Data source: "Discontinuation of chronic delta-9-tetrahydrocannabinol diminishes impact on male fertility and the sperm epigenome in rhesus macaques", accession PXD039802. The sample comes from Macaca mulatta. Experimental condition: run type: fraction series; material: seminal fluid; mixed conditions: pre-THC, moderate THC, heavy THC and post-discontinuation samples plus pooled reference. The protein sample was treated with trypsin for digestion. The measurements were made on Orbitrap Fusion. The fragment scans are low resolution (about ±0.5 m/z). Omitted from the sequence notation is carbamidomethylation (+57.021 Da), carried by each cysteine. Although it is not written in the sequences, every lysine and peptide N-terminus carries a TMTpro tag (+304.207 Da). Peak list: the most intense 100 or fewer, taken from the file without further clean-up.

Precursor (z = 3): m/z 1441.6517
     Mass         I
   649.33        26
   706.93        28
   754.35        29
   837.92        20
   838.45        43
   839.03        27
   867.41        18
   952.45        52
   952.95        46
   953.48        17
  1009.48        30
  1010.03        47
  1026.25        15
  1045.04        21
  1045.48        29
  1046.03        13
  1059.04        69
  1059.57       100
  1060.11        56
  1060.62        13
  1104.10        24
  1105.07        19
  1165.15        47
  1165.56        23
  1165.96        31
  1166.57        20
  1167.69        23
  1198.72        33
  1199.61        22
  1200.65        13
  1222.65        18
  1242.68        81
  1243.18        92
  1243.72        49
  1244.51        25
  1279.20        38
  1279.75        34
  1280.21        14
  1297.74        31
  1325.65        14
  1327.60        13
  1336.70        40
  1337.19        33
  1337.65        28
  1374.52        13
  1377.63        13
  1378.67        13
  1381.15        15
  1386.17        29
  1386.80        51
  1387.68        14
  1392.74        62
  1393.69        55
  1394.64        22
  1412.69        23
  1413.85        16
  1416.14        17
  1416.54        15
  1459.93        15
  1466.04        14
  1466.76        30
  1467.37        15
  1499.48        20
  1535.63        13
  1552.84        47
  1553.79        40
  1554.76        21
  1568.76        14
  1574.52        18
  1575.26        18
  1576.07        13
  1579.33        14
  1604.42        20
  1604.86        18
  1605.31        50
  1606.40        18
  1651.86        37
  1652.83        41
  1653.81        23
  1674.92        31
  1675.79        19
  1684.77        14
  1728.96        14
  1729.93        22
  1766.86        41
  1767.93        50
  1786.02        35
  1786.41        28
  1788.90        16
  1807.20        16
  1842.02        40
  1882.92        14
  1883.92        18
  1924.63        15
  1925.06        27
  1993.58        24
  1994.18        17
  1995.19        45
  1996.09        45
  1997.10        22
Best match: GDICKDDFDNDNVPDIDDVCPENNAISETDFR
Reliability: 90%
Alternatives: nothing close
Molecular formula: C168[13C]14H278N44[15N]4O69S2 | Error: -4.2 ppm | Intensity explained: 37% | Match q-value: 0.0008 | Measured neutral mass: 4321.933 Da | Residues the ladder does not order: G1-D6, F8-D9, P14-D15, I16-D17, P21-E22, N23-A25, S27-R32
Fragment annotation:
- y6, 754.35
- y7, 867.41
- y12, 1392.74
- y13, 1552.84
- y14, 1651.86
- y15, 1766.86
- y17, 1995.19
- y19^2, 1104.10
- b6, 1297.74
- b7, 1412.69
- b7^2, 706.93
- b9, 1674.92
- b10, 1788.90
- b11^2, 952.95
- b12^2, 1009.48
- b13^2, 1059.04
- b15^2, 1165.15
- b17^2, 1279.20
- b18^2, 1336.70
- b19^2, 1386.17
- b22^2, 1579.33
- b25^2, 1728.96
- y5-H2O or b6^2, 649.33
- y12 iso1, 1393.69
- b7 iso1, 1413.85
- y13 iso1, 1553.79
- y14 iso1, 1652.83
- b9 iso1, 1675.79
- y15 iso1, 1767.93
- y17 iso1, 1996.09